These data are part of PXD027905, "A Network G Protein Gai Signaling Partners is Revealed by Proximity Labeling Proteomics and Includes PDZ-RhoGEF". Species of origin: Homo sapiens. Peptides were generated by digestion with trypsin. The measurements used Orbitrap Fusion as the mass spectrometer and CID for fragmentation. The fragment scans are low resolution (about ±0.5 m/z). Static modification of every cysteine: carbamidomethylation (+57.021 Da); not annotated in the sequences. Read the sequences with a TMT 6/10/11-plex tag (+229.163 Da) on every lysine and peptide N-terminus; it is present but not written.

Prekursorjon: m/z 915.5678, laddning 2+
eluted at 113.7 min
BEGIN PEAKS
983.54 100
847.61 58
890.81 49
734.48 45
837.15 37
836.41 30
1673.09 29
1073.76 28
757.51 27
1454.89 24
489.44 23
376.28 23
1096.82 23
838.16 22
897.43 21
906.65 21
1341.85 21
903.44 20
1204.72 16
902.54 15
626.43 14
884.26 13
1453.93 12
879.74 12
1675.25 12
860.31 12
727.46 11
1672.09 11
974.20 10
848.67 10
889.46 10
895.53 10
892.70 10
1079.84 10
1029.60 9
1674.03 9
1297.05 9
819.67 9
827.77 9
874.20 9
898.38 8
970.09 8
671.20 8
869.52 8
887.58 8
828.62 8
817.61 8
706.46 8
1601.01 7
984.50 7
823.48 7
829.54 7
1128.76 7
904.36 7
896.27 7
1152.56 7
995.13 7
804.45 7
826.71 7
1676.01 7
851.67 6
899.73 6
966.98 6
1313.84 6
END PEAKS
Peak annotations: y1 376.28 | y2 489.44 | y3 626.43 | y4 757.51 | y6 983.54 | y8 1453.93 | y8++ 727.46 | b2 734.48 | b3 847.61 | b5 1073.76 | b6 1204.72 | b7 1341.85 | b8 1454.89 | y5-NH3 869.52 | a2 706.46 | a3 819.67 | a7 1313.84 | precursor-H2O++ 906.65 | b3 isotope 848.67 | y6 isotope 984.50
Interpretation: FKIPEMHLK - 99%
Chemical formula: C78[13C]12H147N16[15N]3O18S; Intensity explained: 46%; Bonds covered: 7 of 8; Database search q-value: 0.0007; From protein: Neuroblast differentiation-associated protein AHNAK (AHNAK, Q09666); Protein positions: 3733-3741; Species: Homo sapiens